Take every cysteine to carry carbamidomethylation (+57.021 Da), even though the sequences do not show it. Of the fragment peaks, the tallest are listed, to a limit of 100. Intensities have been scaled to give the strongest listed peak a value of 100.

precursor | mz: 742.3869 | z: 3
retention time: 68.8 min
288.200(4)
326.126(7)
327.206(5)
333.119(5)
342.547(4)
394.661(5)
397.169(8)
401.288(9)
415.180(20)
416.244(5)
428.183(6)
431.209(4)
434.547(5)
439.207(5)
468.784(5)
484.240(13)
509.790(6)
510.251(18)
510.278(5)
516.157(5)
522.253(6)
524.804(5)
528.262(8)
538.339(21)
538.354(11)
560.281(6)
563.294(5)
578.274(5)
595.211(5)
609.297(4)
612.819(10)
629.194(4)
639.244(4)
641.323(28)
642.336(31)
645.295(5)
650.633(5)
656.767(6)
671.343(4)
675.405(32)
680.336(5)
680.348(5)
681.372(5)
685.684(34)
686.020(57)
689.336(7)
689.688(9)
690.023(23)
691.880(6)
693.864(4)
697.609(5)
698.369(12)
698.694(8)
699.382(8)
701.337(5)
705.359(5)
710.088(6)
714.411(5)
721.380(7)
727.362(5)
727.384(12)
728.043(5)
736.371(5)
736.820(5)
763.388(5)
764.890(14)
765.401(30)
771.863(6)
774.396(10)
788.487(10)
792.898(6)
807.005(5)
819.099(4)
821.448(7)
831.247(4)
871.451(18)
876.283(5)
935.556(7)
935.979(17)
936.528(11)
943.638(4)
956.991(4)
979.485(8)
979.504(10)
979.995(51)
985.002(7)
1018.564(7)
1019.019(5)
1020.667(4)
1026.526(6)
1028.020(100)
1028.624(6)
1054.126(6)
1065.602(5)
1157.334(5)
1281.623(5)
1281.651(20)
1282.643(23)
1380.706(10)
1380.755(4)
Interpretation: no confident match
Observed mass: 2224.139 Da

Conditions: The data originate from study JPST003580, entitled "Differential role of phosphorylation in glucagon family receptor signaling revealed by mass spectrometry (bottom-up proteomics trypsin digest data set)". organism=Homo sapiens. Sample details: strain: FreeStyle 293-F; material: cells; treatment: vehicle (DMSO); time: 10 min. The proteins underwent trypsin digestion.